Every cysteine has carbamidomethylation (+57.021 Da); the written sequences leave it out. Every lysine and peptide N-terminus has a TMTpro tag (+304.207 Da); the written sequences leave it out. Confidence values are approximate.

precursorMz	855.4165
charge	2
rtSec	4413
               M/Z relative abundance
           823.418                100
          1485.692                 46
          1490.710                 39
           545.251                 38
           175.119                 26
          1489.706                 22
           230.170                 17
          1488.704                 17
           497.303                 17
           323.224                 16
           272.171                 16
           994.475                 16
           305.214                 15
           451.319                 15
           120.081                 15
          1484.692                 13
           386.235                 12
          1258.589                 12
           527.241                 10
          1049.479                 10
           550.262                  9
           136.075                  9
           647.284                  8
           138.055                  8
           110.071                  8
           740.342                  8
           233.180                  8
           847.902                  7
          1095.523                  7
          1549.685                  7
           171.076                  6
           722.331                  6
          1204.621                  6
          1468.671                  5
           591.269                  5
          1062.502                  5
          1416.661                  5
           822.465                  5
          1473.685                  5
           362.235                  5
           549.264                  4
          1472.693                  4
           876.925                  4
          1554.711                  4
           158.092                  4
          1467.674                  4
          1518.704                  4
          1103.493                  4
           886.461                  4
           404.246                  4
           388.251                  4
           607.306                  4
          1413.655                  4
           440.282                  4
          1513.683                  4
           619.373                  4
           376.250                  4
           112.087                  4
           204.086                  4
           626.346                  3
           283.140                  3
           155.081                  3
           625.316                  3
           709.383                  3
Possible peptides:
#1 M[Oxidation]YTGLCNFVER [90%]
Elemental formula: C68[13C]7H117N17[15N]2O22S2 | Precursor error: -3.1 ppm | Share of listed intensity explained: 32% | Species: Homo sapiens | Order taken from the database: G4-L5, C6-E10
What each peak is: {"175.119": "y1", "994.475": "y8", "1095.523": "y9", "1258.589": "y10", "886.461": "b5", "158.092": "y1-NH3", "709.383": "b4-CH4SO", "822.465": "b5-CH4SO", "823.418": "prec-CH4SO++", "112.087": "Imm-R-NH3", "120.081": "Imm-F", "136.075": "Imm-Y", "305.214": "whole tag"}

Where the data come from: The sample analysed here came from Homo sapiens. Proteolytic enzyme: trypsin. Acquisition: HCD on Orbitrap Exploris 480.